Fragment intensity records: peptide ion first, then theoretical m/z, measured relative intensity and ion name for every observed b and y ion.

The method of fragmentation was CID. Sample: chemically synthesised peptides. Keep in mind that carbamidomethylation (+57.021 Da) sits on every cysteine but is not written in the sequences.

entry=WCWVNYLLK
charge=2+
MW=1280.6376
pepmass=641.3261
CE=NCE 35
#M/Z|Rel. Int.|annotation
260.20|6.90|y2
347.12|34.47|b2
373.28|4.60|y3
533.20|11.49|b3
536.34|8.04|y4
548.29|9.20|y8++
632.26|81.59|b4
650.39|18.40|y5
746.31|2.30|b5
749.46|35.62|y6
909.37|2.30|b6
935.53|100.00|y7
1022.46|4.60|b7
1095.57|6.90|y8
1135.54|5.75|b8

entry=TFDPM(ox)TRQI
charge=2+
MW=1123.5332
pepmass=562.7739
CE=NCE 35
#M/Z|Rel. Int.|annotation
249.12|32.01|b2
260.16|3.00|y2
332.68|2.00|y5++
364.15|50.98|b3
381.20|58.98|y6++
416.26|8.00|y3
433.20|1.00|b7++
438.72|52.00|y7++
461.20|2.00|b4
497.23|47.00|b8++
512.25|5.00|y8++
517.31|10.00|y4
608.24|3.00|b5
664.34|3.00|y5
709.29|4.00|b6
761.40|100.00|y6
865.39|10.00|b7
876.42|93.02|y7
993.45|2.00|b8

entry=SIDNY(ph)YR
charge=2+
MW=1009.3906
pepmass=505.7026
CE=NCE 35
#M/Z|Rel. Int.|annotation
175.12|1.00|y1
201.12|18.99|b2
316.15|6.00|b3
338.18|10.00|y2
405.64|9.00|y5++
430.19|2.00|b4
462.19|3.00|y6++
581.21|6.00|y3
673.22|5.00|b5
695.25|14.00|y4
810.28|100.00|y5

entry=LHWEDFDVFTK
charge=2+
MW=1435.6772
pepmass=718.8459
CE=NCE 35
#M/Z|Rel. Int.|annotation
248.16|2.00|y2
251.15|29.00|b2
395.23|4.00|y3
437.23|13.00|b3
494.30|11.00|y4
566.27|5.00|b4
609.32|2.00|y5
645.79|1.00|b10++
662.30|36.01|y10++
681.30|7.00|b5
756.39|10.00|y6
828.37|2.00|b6
871.42|9.00|y7
943.39|10.00|b7
1000.46|21.00|y8
1042.46|7.00|b8
1186.54|100.00|y9
1189.53|4.00|b9
1290.58|2.00|b10

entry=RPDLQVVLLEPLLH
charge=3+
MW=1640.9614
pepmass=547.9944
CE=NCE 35
#M/Z|Rel. Int.|annotation
269.16|2.00|y2
304.67|1.00|y5++
305.67|2.00|b5++
355.20|12.00|b6++
361.22|7.00|y6++
382.24|1.00|y3
404.74|48.00|b7++
417.76|12.00|y7++
461.28|64.99|b8++
467.29|9.00|y8++
479.30|52.00|y4
482.27|3.00|b4
516.83|6.00|y9++
517.82|100.00|b9++
582.34|54.98|b10++
608.34|43.99|y5
610.33|7.00|b5
630.87|1.00|b11++
637.40|3.00|y11++
687.41|3.00|b12++
694.91|11.00|y12++
709.40|18.99|b6
721.42|50.98|y6
743.44|3.00|y13++
808.47|18.99|b7
834.51|22.00|y7
921.55|13.00|b8
933.58|2.00|y8
1034.64|1.00|b9

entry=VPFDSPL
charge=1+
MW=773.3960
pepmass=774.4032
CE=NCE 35
#M/Z|Rel. Int.|annotation
229.15|3.00|y2
316.19|6.00|y3
344.20|8.00|b3
431.21|3.00|y4
459.22|27.00|b4
546.26|100.00|b5
578.28|1.00|y5
643.31|6.00|b6
675.33|30.00|y6